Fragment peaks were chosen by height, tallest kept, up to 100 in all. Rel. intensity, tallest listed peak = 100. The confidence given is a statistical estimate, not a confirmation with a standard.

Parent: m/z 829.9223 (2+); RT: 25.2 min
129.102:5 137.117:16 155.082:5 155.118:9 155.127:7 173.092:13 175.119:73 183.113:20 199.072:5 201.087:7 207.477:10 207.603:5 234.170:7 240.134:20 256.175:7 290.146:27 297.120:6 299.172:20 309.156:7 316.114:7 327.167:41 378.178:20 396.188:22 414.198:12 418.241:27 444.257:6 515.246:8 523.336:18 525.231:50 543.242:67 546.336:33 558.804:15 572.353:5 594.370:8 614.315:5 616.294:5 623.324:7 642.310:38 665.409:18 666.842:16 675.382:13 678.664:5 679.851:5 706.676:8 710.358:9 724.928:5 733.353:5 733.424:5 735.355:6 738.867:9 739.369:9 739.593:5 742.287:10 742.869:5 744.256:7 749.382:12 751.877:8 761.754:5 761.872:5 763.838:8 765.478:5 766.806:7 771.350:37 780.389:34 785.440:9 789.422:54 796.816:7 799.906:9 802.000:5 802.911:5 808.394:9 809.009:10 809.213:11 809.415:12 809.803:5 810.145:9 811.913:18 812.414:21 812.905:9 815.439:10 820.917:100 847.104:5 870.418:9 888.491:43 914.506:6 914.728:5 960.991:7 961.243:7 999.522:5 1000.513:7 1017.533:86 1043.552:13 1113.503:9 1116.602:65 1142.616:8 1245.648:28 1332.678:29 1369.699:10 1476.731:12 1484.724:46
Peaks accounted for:
- y1 +R, 175.119
- y2 +D, 290.146
- y3 +K, 418.241
- y4 +K, 546.336
- y5 +E, 675.382
- y6 +N, 789.422
- y7 +V, 888.491
- y8 +E, 1017.533
- y9 +V, 1116.602
- y9(2+), 558.804
- y10 +E, 1245.648
- y10(2+), 623.324
- y11 +S, 1332.678
- y11(2+), 666.842
- y12(2+) +S, 710.358
- y13 +G, 1476.731
- y13(2+), 738.867
- b2 +(+26.02)-VG, 183.113
- b3 +G, 240.134
- b4 +S, 327.167
- b5 +S, 414.198
- b6 +E, 543.242
- b7 +V, 642.310
- b8 +E, 771.350
- b9 +V, 870.418
- b11 +NE, 1113.503
- b13 +KK, 1369.699
- b14 +D, 1484.724
- b14(2+), 742.869
- y8-H2O, 999.522
- y8-NH3, 1000.513
- y10-H2O(2+), 614.315
- b4-H2O, 309.156
- b5-H2O, 396.188
- b6-H2O, 525.231
- a2, 155.118
- a4, 299.172
- a6, 515.246
- precursor-H2O(2+), 820.917
- y13(2+) isotope, 739.369
Candidates:
  (+26.02)-VGGSSEVEVNEKKDR (moderate, 75%)
Observed mass: 1657.830 Da

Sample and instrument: Organism of origin: Drosophila melanogaster. Recorded for this sample: strain: S2R+; material: cells; silac mix: Hakai knockdown (heavy) vs lacZ control knockdown (light), forward. The sample was digested using trypsin. Note that the data were acquired on Q Exactive Plus with HCD fragmentation.